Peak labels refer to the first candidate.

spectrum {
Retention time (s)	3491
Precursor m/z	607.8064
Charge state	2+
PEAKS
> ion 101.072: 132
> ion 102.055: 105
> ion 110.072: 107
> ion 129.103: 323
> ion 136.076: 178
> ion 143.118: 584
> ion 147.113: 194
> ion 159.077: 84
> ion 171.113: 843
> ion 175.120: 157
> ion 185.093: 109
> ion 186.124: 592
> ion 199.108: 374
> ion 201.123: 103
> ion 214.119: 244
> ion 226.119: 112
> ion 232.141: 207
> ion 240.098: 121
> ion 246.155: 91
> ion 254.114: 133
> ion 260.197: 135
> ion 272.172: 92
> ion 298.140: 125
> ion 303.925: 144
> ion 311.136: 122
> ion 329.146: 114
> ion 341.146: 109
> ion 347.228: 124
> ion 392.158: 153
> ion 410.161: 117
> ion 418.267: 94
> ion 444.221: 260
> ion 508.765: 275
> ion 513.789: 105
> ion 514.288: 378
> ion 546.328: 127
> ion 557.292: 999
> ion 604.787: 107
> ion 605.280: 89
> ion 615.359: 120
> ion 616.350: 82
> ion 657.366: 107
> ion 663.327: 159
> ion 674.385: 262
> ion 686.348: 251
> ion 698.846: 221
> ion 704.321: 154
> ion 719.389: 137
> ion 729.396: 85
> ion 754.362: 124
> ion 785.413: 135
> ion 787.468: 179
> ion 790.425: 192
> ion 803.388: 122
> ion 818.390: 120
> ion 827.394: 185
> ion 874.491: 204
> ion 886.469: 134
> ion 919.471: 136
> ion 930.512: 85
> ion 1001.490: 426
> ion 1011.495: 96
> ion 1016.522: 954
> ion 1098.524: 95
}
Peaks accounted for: 102.055 -> immonium E | 175.120 -> y1 | 186.124 -> a2 | 214.119 -> b2 | 232.141 -> y2 | 311.136 -> b3-H2O | 329.146 -> b3 | 444.221 -> y4 | 686.348 -> y6 | 754.362 -> b7-NH3 | 785.413 -> y7 | 886.469 -> y8 | 1001.490 -> y9
Likeliest peptide: NVDTVEIPDGR
How sure: confident
Calculated monoisotopic mass: 1213.5939 Da | Mass error: +3.6 ppm | Cleavages seen: 7 of 10 | Observed mass: 1213.598 Da | Residues whose order the peaks leave open: N1-V2, E6-I7, P8-D9

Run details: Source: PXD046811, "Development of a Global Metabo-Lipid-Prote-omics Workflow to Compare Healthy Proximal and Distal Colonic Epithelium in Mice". Organism(s): Mus musculus. Sample details: genotype: wild type; health: healthy. The proteins had been digested by trypsin. Spectra were acquired by HCD fragmentation; the instrument was Q Exactive HF-X.